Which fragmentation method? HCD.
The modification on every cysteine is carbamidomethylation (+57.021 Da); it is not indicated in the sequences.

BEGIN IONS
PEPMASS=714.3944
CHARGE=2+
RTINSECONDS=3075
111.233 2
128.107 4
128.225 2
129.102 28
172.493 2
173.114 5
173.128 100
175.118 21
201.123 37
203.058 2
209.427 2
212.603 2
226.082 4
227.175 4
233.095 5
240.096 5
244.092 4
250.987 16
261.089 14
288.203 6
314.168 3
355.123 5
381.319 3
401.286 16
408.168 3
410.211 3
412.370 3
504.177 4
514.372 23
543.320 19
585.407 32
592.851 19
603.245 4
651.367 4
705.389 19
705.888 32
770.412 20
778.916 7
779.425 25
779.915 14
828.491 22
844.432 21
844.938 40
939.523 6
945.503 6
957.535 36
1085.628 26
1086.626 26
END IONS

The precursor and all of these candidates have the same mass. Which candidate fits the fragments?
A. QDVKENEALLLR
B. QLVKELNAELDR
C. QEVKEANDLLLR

Candidate A, QDVKENEALLLR. In terms of matched b and y ions, the counts are 11 for A, 1 for B and 4 for C.

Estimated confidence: 99%
Ions assigned: 175.118 -> y1 +R | 288.203 -> y2 +L | 401.286 -> y3 +L | 514.372 -> y4 +L | 585.407 -> y5 +A | 828.491 -> y7 +NE | 957.535 -> y8 +E | 1085.628 -> y9 +K | 543.320 -> y9++ | 592.851 -> y10++ +V | 244.092 -> b2 +QD | 939.523 -> y8-H2O | 226.082 -> b2-H2O | 705.389 -> parent-H2O++ | 227.175 -> internal-LL | 314.168 -> internal-EAL | 705.888 -> parent-H2O++ iso1 | 1086.626 -> y9 iso1